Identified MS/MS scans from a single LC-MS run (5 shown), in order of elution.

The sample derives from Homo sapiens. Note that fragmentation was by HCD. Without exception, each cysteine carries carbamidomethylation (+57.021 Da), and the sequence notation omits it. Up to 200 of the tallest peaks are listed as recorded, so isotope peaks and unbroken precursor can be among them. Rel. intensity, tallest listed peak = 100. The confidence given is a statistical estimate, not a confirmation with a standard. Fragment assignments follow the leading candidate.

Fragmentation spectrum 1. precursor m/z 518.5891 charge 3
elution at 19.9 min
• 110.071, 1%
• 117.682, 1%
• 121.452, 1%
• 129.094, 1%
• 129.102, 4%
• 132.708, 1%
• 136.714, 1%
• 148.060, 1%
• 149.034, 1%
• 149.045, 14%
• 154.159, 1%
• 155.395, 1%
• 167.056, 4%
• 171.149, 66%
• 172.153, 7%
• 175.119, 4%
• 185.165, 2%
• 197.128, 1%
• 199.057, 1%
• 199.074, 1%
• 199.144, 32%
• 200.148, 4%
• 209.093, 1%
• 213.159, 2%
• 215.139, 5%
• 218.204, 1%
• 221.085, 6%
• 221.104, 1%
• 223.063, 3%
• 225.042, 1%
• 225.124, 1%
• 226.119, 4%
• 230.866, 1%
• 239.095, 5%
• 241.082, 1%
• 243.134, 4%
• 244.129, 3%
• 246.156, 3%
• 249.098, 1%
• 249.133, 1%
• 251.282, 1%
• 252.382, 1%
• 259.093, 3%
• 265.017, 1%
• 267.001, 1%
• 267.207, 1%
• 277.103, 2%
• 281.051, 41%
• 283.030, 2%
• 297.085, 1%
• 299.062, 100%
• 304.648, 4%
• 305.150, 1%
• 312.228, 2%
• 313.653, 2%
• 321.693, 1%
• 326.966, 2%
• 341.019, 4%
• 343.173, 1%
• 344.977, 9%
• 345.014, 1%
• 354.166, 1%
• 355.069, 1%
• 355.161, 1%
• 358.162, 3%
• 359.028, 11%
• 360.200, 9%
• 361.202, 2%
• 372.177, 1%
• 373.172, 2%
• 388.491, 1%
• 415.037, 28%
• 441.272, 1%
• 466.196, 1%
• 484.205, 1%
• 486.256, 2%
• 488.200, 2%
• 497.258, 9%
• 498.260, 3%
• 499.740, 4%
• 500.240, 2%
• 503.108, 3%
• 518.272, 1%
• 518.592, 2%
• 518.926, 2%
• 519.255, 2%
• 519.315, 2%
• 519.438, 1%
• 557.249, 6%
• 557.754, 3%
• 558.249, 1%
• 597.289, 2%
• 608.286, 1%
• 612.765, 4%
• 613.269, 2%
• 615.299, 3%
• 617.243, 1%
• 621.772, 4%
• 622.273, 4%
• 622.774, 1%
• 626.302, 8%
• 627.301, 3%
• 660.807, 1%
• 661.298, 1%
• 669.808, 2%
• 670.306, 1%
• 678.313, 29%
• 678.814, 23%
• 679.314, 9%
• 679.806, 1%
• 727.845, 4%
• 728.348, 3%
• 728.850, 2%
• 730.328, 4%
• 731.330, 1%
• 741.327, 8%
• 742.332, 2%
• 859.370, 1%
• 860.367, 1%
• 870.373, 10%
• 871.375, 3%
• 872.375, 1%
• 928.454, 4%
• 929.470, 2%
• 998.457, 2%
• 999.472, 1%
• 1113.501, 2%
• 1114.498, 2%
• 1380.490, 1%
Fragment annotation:
imm H: 110.071
a2: 171.149
a2 13C: 172.153
y1: 175.119
VL-CO internal: 185.165
b2: 199.144
b2 13C: 200.148
VL internal: 213.159
LE-CO internal: 215.139
LE-H2O internal: 225.124
LE internal: 243.134
DK internal: 244.129
y2: 246.156
y4^2: 249.133
y5-H2O^2: 304.648
y5-H2O^2 13C: 305.150
b3: 312.228
y5^2: 313.653
y3-NH3: 343.173
EDK-H2O internal: 355.161
LED internal: 358.162
y3: 360.200
y3 13C: 361.202
EDK internal: 373.172
b4: 441.272
LEDK internal: 486.256
DKED internal: 488.200
y4: 497.258
y4 13C: 498.260
y8^2: 499.740
y8^2 13C: 500.240
parent^3: 518.592
parent^3 13C: 518.926
parent^3 13C2: 519.255
y9^2: 557.249
y9^2 13C: 557.754
y5-H2O: 608.286
y10-H2O^2: 612.765
y10-H2O^2 13C: 613.269
y10^2: 621.772
y10^2 13C: 622.273
y10^2 13C2: 622.774
y5: 626.302
y5 13C: 627.301
y11^2: 678.313
y11^2 13C: 678.814
y11^2 13C2: 679.314
y12^2: 727.845
y12^2 13C: 728.348
y12^2 13C2: 728.850
y6: 741.327
y6 13C: 742.332
y7: 870.373
y7 13C: 871.375
y7 13C2: 872.375
b8: 928.454
y8: 998.457
y9: 1113.501
y9 13C: 1114.498
Candidates, best first:
#1 VVLEDKEDEHNAR (very strong, 99%)
Bond coverage: 12 of 12; Observed mass: 1552.745 Da

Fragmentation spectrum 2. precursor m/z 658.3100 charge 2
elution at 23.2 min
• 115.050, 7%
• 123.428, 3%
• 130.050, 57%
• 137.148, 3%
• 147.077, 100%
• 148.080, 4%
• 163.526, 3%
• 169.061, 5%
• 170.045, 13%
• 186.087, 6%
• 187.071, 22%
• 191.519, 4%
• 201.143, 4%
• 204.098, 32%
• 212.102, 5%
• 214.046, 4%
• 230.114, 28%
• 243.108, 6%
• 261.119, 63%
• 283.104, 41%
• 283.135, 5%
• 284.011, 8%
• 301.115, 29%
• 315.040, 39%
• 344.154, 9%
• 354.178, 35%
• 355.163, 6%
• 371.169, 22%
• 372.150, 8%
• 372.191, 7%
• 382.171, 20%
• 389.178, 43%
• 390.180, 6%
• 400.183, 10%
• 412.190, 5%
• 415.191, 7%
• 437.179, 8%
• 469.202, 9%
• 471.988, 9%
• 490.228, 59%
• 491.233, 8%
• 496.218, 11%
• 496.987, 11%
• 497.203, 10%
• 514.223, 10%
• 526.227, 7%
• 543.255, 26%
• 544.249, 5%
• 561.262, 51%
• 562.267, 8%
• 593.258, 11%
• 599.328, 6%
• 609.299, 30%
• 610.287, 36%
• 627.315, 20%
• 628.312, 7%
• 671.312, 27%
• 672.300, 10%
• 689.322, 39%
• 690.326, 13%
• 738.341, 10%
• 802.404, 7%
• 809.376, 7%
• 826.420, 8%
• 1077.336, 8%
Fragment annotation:
GG internal: 115.050
y1-NH3: 130.050
y1: 147.077
y1 13C: 148.080
b2-H2O: 169.061
y2-H2O: 186.087
b2: 187.071
y2: 204.098
TQ-H2O internal: 212.102
TQ internal: 230.114
y3-H2O: 243.108
y3: 261.119
b3-H2O: 283.104
b3: 301.115
TQGG internal: 344.154
y4-H2O: 371.169
y4-NH3: 372.150
a4: 372.191
b4-H2O: 382.171
y4: 389.178
y4 13C: 390.180
b4: 400.183
y5: 490.228
y5 13C: 491.233
b5-H2O: 496.218
b5-NH3: 497.203
b5: 514.223
y6-H2O: 543.255
y6: 561.262
y6 13C: 562.267
b6-H2O: 609.299
b6-NH3: 610.287
b6: 627.315
y7-H2O: 671.312
y7-NH3: 672.300
y7: 689.322
y7 13C: 690.326
b7-NH3: 738.341
y8: 802.404
b8-NH3: 809.376
Candidates, best first:
#1 EGNVNIQATQGGQ (strong, 90%)
Bond coverage: 11 of 12; Observed mass: 1314.605 Da

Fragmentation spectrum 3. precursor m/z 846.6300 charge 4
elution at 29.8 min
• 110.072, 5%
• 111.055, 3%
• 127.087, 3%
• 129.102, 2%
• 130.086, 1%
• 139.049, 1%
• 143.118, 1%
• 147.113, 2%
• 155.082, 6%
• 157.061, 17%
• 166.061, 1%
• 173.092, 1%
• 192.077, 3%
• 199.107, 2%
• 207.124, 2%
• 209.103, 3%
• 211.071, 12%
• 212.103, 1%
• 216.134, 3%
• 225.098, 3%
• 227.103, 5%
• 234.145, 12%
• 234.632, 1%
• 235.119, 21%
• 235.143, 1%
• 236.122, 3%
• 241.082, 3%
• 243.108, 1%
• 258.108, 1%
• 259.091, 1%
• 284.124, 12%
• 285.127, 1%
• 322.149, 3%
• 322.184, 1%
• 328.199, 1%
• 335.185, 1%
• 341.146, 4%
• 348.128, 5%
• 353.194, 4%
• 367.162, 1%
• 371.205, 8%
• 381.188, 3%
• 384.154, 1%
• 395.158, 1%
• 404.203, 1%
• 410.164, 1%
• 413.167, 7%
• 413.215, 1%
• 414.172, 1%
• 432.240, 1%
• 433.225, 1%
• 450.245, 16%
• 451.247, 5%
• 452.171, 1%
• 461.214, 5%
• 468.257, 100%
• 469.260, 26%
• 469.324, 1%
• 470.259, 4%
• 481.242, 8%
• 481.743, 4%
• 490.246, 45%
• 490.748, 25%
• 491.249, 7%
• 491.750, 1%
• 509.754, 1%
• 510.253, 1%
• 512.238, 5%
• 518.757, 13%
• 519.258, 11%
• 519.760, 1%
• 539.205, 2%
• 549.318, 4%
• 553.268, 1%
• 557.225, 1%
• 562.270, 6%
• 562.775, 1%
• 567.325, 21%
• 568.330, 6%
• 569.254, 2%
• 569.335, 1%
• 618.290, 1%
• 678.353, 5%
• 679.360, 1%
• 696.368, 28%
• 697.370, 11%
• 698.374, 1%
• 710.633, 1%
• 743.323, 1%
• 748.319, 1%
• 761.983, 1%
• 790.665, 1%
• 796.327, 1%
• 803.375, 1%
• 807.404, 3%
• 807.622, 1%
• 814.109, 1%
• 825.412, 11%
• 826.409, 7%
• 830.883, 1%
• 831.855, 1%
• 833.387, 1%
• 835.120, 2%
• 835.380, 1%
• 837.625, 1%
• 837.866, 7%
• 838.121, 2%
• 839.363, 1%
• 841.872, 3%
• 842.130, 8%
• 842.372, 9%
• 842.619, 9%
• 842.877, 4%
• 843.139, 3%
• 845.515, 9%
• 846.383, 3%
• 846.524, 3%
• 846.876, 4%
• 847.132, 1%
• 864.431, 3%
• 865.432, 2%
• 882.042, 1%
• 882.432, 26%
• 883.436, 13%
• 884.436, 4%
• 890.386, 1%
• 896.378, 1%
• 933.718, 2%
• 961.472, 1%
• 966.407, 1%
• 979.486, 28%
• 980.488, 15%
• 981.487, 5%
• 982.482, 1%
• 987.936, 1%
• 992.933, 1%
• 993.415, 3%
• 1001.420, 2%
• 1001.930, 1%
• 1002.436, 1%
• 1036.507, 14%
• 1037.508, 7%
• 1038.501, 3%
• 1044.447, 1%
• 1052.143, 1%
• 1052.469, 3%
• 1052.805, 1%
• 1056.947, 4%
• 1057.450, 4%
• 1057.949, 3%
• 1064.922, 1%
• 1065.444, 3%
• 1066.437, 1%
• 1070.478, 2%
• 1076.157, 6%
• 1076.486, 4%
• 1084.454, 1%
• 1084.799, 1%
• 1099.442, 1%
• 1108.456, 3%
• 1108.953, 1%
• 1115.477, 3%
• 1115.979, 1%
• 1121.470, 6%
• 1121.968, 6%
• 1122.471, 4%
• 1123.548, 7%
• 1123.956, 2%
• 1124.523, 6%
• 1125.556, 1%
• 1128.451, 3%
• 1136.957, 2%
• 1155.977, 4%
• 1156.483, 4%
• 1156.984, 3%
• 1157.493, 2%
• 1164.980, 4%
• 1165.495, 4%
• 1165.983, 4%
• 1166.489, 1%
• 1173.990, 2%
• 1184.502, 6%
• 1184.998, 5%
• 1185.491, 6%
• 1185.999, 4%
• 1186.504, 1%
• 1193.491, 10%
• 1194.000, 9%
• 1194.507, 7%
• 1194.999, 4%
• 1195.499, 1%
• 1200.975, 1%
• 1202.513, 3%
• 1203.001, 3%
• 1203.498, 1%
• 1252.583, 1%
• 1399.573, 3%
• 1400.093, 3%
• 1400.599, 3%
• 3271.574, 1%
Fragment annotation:
imm H: 110.072
GP-CO internal: 127.087
y1-H2O: 129.102
y1-NH3: 130.086
y1: 147.113
GP internal: 155.082
PE-CO internal: 199.107
PH-CO internal: 207.124
HA internal: 209.103
GPG internal: 212.103
y2-H2O: 216.134
HS internal: 225.098
PE internal: 227.103
y2: 234.145
y4^2: 234.632
PH internal: 235.119
PH internal 13C: 236.122
EE-H2O internal: 241.082
GQG internal: 243.108
QE internal: 258.108
EE internal: 259.091
PEG internal: 284.124
PEG internal 13C: 285.127
PHS internal: 322.149
GPGE internal: 341.146
y3-H2O: 353.194
y3: 371.205
y7-H2O^2: 404.203
PGEE internal: 413.167
PGEE internal 13C: 414.172
y4-H2O: 450.245
y4-H2O 13C: 451.247
y4: 468.257
y4 13C: 469.260
y4 13C2: 470.259
y9-H2O^2: 481.242
y9-H2O^2 13C: 481.743
y9^2: 490.246
y9^2 13C: 490.748
y9^2 13C2: 491.249
y9^2 13C3: 491.750
y10-H2O^2: 509.754
y10-H2O^2 13C: 510.253
PGEEV internal: 512.238
y10^2: 518.757
y10^2 13C: 519.258
y10^2 13C2: 519.760
y5-H2O: 549.318
y11-H2O^2: 553.268
y11^2: 562.270
y11^2 13C: 562.775
y5: 567.325
y5 13C: 568.330
y5 13C2: 569.335
y6-H2O: 678.353
y6-H2O 13C: 679.360
y6: 696.368
y6 13C: 697.370
y6 13C2: 698.374
y7-H2O: 807.404
y7: 825.412
y7 13C: 826.409
parent-H2O^4: 842.130
parent-NH3^4: 842.372
parent-NH3^4 13C: 842.619
parent-NH3^4 13C2: 842.877
y8: 882.432
y8 13C: 883.436
y8 13C2: 884.436
y9-H2O: 961.472
y9: 979.486
y9 13C: 980.488
y9 13C2: 981.487
b9-NH3: 993.415
y10: 1036.507
y10 13C: 1037.508
y11: 1123.548
y12: 1252.583
b27-H2O^2: 1400.093
b27-H2O^2 13C: 1400.599
Candidates, best first:
#1 [+42.0106]-AHLTCEAGQGIPEGTCHAAQESGPGEEVPHSK (strong, 90%)
Bond coverage: 12 of 31; Observed mass: 3382.491 Da

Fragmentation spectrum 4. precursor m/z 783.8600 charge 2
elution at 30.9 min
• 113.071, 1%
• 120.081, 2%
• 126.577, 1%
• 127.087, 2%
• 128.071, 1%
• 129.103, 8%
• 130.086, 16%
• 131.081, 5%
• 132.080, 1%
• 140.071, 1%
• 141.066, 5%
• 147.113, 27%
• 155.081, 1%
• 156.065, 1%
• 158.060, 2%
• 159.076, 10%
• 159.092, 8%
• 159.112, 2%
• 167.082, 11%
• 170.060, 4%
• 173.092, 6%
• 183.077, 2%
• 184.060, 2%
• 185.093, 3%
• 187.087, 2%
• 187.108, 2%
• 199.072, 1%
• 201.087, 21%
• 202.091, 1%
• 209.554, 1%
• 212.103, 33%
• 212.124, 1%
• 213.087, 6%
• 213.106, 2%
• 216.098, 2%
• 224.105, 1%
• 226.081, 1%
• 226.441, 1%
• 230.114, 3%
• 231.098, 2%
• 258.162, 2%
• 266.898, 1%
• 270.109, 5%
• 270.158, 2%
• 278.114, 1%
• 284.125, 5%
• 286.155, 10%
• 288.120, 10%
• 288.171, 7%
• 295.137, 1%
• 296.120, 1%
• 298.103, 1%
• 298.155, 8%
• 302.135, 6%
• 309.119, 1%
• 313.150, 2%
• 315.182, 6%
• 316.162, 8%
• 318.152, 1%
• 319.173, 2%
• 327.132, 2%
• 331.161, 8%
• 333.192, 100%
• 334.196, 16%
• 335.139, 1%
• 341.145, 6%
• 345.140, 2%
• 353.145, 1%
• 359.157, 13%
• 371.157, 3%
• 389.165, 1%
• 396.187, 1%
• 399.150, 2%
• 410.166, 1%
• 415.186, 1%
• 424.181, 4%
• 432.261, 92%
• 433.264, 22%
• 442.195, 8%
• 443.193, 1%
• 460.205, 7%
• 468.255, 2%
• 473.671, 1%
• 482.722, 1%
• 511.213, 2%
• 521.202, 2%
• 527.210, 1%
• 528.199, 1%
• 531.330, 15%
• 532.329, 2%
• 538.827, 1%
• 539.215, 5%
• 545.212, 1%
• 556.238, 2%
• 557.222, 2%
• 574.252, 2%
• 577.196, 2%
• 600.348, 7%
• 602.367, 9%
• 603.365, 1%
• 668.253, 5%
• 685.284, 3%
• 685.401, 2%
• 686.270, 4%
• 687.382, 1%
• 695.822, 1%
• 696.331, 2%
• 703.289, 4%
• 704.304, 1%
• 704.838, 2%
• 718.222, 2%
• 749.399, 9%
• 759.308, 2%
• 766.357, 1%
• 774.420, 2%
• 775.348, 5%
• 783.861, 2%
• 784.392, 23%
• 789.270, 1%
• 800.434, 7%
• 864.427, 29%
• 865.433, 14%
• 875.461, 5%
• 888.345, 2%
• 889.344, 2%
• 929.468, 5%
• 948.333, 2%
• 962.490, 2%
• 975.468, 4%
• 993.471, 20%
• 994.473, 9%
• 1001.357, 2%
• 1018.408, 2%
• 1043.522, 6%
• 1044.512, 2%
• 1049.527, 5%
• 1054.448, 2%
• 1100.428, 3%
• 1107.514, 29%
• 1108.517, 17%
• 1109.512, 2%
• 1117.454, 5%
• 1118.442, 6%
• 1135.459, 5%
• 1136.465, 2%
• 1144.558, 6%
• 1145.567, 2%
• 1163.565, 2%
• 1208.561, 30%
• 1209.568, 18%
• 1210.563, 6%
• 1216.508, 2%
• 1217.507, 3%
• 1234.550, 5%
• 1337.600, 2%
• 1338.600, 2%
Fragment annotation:
y1-H2O: 129.103
y1-NH3: 130.086
a2: 131.081
b2-H2O: 141.066
y1: 147.113
b2: 159.076
imm W: 159.092
AE-CO internal: 173.092
AE-H2O internal: 183.077
AE internal: 201.087
AE internal 13C: 202.091
b3-H2O: 212.103
ET-H2O internal: 213.087
b3-H2O 13C: 213.106
TN internal: 216.098
b3: 230.114
ET internal: 231.098
VW-CO internal: 258.162
SAE-H2O internal: 270.109
AET-H2O internal: 284.125
VW internal: 286.155
SAE internal: 288.120
AET internal: 302.135
y2-H2O: 315.182
y2-NH3: 316.162
ETN-H2O internal: 327.132
a4: 331.161
y2: 333.192
y2 13C: 334.196
b4-H2O: 341.145
ETN internal: 345.140
b4: 359.157
SAET internal: 389.165
y3: 432.261
y3 13C: 433.264
b5-H2O: 442.195
b5: 460.205
y4: 531.330
y4 13C: 532.329
b6-H2O: 556.238
b6-NH3: 557.222
b6: 574.252
y5: 602.367
y5 13C: 603.365
b7-H2O: 685.284
y6-CH4SO: 685.401
b7-NH3: 686.270
y12-H2O^2: 695.822
b7: 703.289
y6: 749.399
parent-NH3^2: 775.348
parent^2: 783.861
y7-CH4SO: 800.434
y7: 864.427
y7 13C: 865.433
y8-CH4SO: 929.468
b9-NH3: 948.333
y8-H2O: 975.468
y8: 993.471
y8 13C: 994.473
y9-CH4SO: 1043.522
y9: 1107.514
y9 13C: 1108.517
y9 13C2: 1109.512
b11-H2O: 1117.454
b11: 1135.459
b11 13C: 1136.465
y10-CH4SO: 1144.558
y10-CH4SO 13C: 1145.567
y10: 1208.561
y10 13C: 1209.568
y10 13C2: 1210.563
b12-H2O: 1216.508
b12-NH3: 1217.507
y11: 1337.600
y11 13C: 1338.600
Candidates, best first:
#1 ASAETNEDM[+15.9949]AVVWK (very strong, 99%)
Bond coverage: 12 of 13; Observed mass: 1565.705 Da

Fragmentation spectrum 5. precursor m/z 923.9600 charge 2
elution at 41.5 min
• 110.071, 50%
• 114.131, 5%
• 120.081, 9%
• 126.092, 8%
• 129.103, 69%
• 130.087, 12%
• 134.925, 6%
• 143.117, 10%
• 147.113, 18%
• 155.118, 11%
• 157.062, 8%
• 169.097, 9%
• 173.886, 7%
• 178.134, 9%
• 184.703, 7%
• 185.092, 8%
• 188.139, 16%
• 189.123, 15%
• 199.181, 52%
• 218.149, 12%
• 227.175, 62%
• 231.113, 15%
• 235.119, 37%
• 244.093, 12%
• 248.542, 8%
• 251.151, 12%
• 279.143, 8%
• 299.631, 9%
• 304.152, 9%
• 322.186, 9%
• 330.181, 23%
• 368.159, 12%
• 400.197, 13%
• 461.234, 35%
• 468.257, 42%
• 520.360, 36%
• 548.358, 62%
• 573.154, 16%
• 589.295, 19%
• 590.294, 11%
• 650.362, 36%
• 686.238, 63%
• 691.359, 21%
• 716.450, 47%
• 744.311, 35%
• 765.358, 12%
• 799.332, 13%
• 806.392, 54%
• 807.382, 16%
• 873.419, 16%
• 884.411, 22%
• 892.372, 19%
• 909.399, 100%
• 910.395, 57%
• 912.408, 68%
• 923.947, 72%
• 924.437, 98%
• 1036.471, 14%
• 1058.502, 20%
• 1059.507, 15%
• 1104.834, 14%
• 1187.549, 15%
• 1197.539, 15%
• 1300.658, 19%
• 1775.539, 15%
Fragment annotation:
imm H: 110.071
imm F: 120.081
y1-H2O: 129.103
y1-NH3: 130.087
y1: 147.113
y2: 218.149
b2-H2O: 231.113
b3-H2O: 330.181
y4: 461.234
y5: 589.295
y5 13C: 590.294
b14-H2O^2: 806.392
y7: 873.419
y9: 1058.502
y9 13C: 1059.507
y10: 1187.549
Candidates, best first:
#1 FTVAQLEGQFHQENAK (strong, 90%)
Bond coverage: 7 of 15; Observed mass: 1845.905 Da